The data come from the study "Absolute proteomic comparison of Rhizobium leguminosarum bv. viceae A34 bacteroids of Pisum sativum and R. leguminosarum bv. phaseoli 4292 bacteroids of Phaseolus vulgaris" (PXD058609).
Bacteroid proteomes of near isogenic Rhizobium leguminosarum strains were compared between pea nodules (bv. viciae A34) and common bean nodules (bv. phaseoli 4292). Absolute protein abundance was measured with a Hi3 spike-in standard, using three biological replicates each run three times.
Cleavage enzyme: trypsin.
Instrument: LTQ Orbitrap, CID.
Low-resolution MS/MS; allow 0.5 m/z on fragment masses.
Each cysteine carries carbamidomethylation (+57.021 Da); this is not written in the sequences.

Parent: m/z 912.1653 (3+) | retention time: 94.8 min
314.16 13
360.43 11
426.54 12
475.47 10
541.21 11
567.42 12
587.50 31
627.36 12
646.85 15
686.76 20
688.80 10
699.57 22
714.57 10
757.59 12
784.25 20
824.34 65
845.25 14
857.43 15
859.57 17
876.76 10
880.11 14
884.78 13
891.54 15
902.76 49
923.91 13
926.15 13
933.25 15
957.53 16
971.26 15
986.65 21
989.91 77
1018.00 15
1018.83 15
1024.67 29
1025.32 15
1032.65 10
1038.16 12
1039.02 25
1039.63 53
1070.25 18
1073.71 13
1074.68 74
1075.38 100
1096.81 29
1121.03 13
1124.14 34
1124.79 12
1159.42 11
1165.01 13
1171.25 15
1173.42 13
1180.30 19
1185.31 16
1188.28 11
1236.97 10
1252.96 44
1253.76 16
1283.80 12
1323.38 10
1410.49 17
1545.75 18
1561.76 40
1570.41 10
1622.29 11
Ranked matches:
1) TEEQVAVIFAGVNGYLDKLPVASVSK (confidence 0.90)
Modifications: none | Elemental formula: C124H200N30O39 | Calculated mass: 2733.4589 Da | Precursor mass error: +5.5 ppm | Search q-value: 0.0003 | Taxon: Rhizobium leguminosarum | Measured neutral mass: 2733.474 Da | Stretches of unproven order: T1-E2, G11-N13, G14-L19, P20-K26
Fragment annotation:
m/z 587.50: b5
m/z 688.80: y13++
m/z 699.57: b14-H2O++
m/z 824.34: y16++
m/z 859.57: y17++
m/z 933.25: y18++
m/z 989.91: y19++
m/z 1024.67: b19++
m/z 1039.02: y20++
m/z 1074.68: y21++
m/z 1124.14: y22++
m/z 1188.28: y23++
m/z 1252.96: y24++